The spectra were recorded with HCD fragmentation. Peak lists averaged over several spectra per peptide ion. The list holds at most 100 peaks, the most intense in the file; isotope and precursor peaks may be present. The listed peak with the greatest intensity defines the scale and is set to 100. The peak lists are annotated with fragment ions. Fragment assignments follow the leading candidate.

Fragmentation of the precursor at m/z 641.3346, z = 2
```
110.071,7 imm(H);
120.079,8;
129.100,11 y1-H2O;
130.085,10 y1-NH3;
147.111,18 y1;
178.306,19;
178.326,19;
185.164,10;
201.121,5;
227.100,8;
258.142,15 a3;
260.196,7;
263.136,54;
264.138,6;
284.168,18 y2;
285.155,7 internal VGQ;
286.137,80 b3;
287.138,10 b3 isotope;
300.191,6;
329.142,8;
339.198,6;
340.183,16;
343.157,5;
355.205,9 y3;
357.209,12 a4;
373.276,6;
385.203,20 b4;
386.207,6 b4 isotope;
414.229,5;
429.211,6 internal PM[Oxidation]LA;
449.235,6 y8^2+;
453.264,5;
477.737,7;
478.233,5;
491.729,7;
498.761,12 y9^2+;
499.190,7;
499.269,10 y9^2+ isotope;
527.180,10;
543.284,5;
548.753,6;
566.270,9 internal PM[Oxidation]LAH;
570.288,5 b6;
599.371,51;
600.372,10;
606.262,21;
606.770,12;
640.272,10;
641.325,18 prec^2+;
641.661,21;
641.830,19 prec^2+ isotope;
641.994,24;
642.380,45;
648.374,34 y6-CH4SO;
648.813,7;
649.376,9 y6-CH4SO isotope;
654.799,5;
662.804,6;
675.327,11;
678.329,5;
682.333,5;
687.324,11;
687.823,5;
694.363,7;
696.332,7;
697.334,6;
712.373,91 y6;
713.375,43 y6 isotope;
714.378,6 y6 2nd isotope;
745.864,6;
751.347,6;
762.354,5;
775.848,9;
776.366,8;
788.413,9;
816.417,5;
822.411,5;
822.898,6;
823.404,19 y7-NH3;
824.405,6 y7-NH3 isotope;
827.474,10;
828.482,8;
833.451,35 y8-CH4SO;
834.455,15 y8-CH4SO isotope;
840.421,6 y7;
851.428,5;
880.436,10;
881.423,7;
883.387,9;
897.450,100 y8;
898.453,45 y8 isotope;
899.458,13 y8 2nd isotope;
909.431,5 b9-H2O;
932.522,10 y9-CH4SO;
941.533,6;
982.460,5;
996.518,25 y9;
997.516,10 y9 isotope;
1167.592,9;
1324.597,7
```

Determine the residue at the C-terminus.
Lysine, written K.

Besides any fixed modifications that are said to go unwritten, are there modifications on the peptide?
Affirmative: oxidation on M8.

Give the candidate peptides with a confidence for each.
* GDIVGQPM[Oxidation]LAHK, 0.99